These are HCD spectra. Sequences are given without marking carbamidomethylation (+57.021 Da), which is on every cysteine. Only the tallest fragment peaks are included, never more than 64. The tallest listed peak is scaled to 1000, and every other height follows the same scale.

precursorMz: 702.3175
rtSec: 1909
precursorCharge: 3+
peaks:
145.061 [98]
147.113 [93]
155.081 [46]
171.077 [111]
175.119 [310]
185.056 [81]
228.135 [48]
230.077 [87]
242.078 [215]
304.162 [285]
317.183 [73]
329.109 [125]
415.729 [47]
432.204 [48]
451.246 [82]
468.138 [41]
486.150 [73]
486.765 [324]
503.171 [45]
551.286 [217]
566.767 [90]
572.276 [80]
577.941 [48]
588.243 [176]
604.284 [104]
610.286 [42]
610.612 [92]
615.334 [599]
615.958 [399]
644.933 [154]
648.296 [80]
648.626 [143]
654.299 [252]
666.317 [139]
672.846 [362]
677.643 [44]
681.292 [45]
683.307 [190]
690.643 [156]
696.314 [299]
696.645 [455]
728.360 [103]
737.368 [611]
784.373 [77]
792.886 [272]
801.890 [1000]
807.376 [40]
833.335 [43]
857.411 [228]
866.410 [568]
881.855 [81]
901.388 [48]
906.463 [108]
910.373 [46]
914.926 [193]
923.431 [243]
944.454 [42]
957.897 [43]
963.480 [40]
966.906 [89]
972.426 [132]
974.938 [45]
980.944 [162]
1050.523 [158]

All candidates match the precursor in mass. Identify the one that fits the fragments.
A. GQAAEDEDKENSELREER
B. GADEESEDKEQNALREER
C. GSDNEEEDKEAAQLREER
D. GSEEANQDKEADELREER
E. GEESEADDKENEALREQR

C

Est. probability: 99%
Fragment assignments: 145.061 [b2], 175.119 [y1], 230.077 [int. DN], 242.078 [b3-H2O], 304.162 [y2], 415.729 [y6++], 451.246 [y7++], 486.150 [b5-NH3], 486.765 [y8++], 503.171 [b5], 551.286 [y9++], 572.276 [y4-NH3], 615.334 [y10++], 615.958 [y15+++], 654.299 [y16+++], 672.846 [y11++], 683.307 [y17+++], 696.314 [precursor-H2O+++], 696.645 [precursor-NH3+++], 728.360 [y12-H2O++], 737.368 [y12++], 792.886 [y13-H2O++], 801.890 [y13++], 857.411 [y14-H2O++], 866.410 [y14++], 901.388 [b16++], 914.926 [y15-NH3++], 923.431 [y15++], 972.426 [y16-NH3++], 980.944 [y16++]